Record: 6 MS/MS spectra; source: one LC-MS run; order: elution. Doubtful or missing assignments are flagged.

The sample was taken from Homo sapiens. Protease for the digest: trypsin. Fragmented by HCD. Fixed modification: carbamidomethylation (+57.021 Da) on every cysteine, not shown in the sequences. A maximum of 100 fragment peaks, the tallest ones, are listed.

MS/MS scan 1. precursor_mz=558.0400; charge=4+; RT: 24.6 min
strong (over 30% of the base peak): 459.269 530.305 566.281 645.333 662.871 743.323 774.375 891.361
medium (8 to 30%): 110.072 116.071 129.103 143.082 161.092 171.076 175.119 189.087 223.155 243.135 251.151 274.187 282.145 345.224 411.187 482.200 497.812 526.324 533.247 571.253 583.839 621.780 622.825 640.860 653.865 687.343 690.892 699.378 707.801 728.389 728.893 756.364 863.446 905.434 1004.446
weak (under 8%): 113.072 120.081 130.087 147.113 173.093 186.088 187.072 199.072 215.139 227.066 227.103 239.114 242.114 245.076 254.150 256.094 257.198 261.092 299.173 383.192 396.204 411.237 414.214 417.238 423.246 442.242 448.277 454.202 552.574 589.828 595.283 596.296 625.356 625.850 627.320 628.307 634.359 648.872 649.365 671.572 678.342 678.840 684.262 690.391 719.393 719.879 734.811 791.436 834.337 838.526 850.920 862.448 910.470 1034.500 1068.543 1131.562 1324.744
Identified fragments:
y1 175.119
y2 274.187
y3 345.224
y4 459.269
y5 530.305
y6 645.333
y7 774.375
b2 257.198
b2²⁺ 129.103
b8 838.526
b9²⁺ 448.277
b10²⁺ 497.812
b11²⁺ 526.324
b12²⁺ 583.839
b13²⁺ 634.359
b13³⁺ 423.246
b14 1324.744
b14²⁺ 662.871
b15²⁺ 728.389
y6-H2O 627.320
y6-NH3 628.307
y7-H2O 756.364
b13-H2O²⁺ 625.356
b13-NH3²⁺ 625.850
b14-H2O²⁺ 653.865
b15-H2O²⁺ 719.393
b15-NH3²⁺ 719.879
internal AN 186.088
internal DA 187.072
internal ED-H2O 227.066
internal ED 245.076
internal ME 261.092
b15²⁺ iso1 728.893
Best match: KKSARPAVGVGDTGMEDANAVR [0.99]

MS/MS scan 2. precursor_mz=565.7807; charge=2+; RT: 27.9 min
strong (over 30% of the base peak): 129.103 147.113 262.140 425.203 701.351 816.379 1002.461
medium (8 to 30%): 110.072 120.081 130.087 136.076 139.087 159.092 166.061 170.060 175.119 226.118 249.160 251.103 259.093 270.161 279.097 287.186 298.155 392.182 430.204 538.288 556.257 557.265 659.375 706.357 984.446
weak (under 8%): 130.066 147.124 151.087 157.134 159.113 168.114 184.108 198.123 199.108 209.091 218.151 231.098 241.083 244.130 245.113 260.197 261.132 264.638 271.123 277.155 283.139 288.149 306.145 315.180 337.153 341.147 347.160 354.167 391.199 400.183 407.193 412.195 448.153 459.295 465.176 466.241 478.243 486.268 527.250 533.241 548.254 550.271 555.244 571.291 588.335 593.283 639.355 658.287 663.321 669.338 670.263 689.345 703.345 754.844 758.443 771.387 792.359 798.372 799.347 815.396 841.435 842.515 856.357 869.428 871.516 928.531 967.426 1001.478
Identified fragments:
y1 147.113
y2 262.140
y3 425.203
y4 538.288
y5 701.351
y6 816.379
y7 1002.461
b2 315.180
b3 430.204
b5 706.357
b6 869.428
b7 984.446
y1-H2O 129.103
y1-NH3 130.087
y2-H2O 244.130
y2-NH3 245.113
y3-H2O 407.193
y4-NH3²⁺ 261.132
y6-H2O 798.372
y6-NH3 799.347
y6-NH3²⁺ 400.183
b2-NH3 298.155
b3-H2O 412.195
b7-NH3 967.426
a2 287.186
prec-NH3²⁺ 557.265
internal YI-CO 249.160
internal N[+0.9840]Y-CO 251.103
internal YI 277.155
internal N[+0.9840]Y 279.097
internal N[+0.9840]YI 392.182
internal WN[+0.9840]Y 465.176
internal N[+0.9840]YIY 555.244
imm Y 136.076
imm W 159.092
Best match: KWN[+0.9840]YIYDK [0.99]

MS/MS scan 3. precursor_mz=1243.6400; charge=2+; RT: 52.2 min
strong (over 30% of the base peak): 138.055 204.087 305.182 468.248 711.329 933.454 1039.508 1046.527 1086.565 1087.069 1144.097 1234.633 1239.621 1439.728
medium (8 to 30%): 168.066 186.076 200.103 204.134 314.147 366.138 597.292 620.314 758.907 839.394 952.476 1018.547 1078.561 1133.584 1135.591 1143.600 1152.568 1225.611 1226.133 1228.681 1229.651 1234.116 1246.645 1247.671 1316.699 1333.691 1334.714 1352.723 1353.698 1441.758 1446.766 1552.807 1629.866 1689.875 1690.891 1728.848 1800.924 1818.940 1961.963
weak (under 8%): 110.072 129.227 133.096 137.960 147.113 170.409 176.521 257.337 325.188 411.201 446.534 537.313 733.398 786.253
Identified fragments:
y1 147.113
y2 204.134
y3 305.182
y4 468.248
y5 597.292
y6 711.329
y7 839.394
y8 952.476
y9 1039.508
y10 1152.568
y11 1239.621
y11²⁺ 620.314
y12 1352.723
y13 1439.728
y14 1552.807
y15 1689.875
y18 1961.963
y20²⁺ 1086.565
y21²⁺ 1143.600
b2 200.103
b3 314.147
b4 411.201
b9 933.454
b10 1046.527
b11 1133.584
b12 1246.645
b13 1333.691
b14 1446.766
y12-H2O 1334.714
y16-NH3 1800.924
b12-NH3 1229.651
b16-NH3 1629.866
a10 1018.547
prec-H2O²⁺ 1234.116
prec-NH3²⁺ 1234.633
internal NPL 325.188
imm H 110.072
y20²⁺ iso1 1087.069
y21²⁺ iso1 1144.097
y15 iso1 1690.891
Best match: AQNPLGSQHISLSLSLQNEYTGK as its M+1 isotope [0.90]

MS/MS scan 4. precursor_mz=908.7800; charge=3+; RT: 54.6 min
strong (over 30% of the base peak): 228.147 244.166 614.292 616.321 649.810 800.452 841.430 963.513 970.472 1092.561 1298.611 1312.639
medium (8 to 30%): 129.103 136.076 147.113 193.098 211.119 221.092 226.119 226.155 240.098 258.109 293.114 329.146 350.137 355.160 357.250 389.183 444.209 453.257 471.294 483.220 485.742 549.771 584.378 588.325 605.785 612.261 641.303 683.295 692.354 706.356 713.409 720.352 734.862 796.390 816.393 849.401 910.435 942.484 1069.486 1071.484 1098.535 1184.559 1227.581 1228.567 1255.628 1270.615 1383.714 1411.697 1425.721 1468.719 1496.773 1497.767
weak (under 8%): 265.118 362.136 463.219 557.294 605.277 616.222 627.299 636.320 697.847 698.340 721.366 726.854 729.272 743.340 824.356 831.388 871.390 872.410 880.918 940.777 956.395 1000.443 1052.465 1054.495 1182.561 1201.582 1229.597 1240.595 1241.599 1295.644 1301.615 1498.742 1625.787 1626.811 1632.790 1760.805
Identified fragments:
y1 147.113
y2 244.166
y3 357.250
y4 471.294
y5 584.378
y7 800.452
y8 963.513
y9 1092.561
y10 1255.628
y11 1312.639
y12 1425.721
y13 1496.773
y14 1625.787
b2 228.147
b4 453.257
b5 616.321
b7 841.430
b8 970.472
b8²⁺ 485.742
b9 1098.535
b9²⁺ 549.771
b10 1227.581
b10²⁺ 614.292
b11 1298.611
b11²⁺ 649.810
b12 1411.697
b12²⁺ 706.356
b13 1468.719
b13²⁺ 734.862
b14²⁺ 816.393
b15 1760.805
b15²⁺ 880.918
b21²⁺ 1240.595
y1-H2O 129.103
y2-H2O 226.155
b2-NH3 211.119
b10-NH3²⁺ 605.785
b11-NH3²⁺ 641.303
b12-NH3²⁺ 697.847
b15-NH3²⁺ 872.410
a5 588.325
a8 942.484
a11 1270.615
internal GY-CO 193.098
internal GY 221.092
internal PQ 226.119
internal QE-H2O 240.098
internal QE 258.109
internal YE-CO 265.118
internal YE 293.114
internal QEA 329.146
internal GYE 350.137
internal PQE 355.160
internal PQY 389.183
internal SEIN 444.209
internal IGYE 463.219
internal PQEQ 483.220
internal PQEQE 612.261
internal PQEQEA 683.295
internal PQYPQE 743.340
imm Y 136.076
y13 iso1 1497.767
Best match: ARPQYPQEQEAIGYEYSEINIPK as its M+1 isotope [0.90]

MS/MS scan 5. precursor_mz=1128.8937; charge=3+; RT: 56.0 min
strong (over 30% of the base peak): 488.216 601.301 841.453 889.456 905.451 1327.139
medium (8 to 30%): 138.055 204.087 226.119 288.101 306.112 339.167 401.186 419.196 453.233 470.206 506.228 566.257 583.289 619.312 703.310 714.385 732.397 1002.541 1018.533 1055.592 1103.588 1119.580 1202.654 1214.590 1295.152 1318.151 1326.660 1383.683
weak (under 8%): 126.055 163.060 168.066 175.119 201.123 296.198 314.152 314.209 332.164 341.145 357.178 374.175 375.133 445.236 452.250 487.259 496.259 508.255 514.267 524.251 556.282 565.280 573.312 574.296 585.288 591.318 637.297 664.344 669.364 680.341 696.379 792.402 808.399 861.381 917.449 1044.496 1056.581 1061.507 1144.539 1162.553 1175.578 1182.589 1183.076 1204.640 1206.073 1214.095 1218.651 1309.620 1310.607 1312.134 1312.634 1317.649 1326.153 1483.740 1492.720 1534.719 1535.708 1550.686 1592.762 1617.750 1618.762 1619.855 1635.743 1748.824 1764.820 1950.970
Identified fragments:
y1 175.119
y4 508.255
y6 664.344
y8 792.402
y9 889.456
y9²⁺ 445.236
y10 1002.541
y11 1103.588
y12 1202.654
y19 1950.970
y23²⁺ 1214.590
y25²⁺ 1327.139
y26²⁺ 1383.683
y28²⁺ 1483.740
b3 306.112
b4 419.196
b5 506.228
b6 619.312
b7 732.397
b15 1592.762
y23-NH3²⁺ 1206.073
b3-H2O 288.101
b4-H2O 401.186
b5-H2O 488.216
b6-H2O 601.301
b7-H2O 714.385
a6 591.318
internal LS 201.123
internal PQ 226.119
internal LSL-H2O 296.198
internal SML-H2O 314.152
internal LSL 314.209
internal SML 332.164
internal PQD 341.145
internal PQPQD 566.257
Best match: SSMLSLIPQPQDHGTSLTCQ[+0.9840]VTLPGAGVTMTR [0.75]; or SSMLSLIPQPQ[+0.9840]DHGTSLTCQVTLPGAGVTMTR [0.15]; or SSMLSLIPQ[+0.9840]PQDHGTSLTCQVTLPGAGVTMTR [0.05]

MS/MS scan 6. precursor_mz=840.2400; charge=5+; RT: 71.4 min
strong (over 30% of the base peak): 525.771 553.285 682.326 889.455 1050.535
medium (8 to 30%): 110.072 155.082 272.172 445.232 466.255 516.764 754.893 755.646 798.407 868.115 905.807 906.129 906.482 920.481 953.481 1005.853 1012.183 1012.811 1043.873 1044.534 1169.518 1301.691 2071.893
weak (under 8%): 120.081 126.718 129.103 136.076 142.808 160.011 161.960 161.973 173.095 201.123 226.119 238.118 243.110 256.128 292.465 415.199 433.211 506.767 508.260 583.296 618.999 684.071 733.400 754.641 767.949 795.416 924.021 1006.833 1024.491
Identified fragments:
y2 272.172
y4 466.255
y5 553.285
y6 682.326
y7 795.416
y9 953.481
y10 1050.535
y10²⁺ 525.771
y15²⁺ 798.407
y10-H2O²⁺ 516.764
internal PG 155.082
internal LS 201.123
internal PGT-H2O 238.118
internal PGT 256.128
internal PTFS 433.211
imm H 110.072
imm F 120.081
imm Y 136.076
Best match: GSRKWNYIYDKLSVHVTALTHMPTFSIPGTLESGHPR as its M+1 isotope [0.60]; or other [0.40]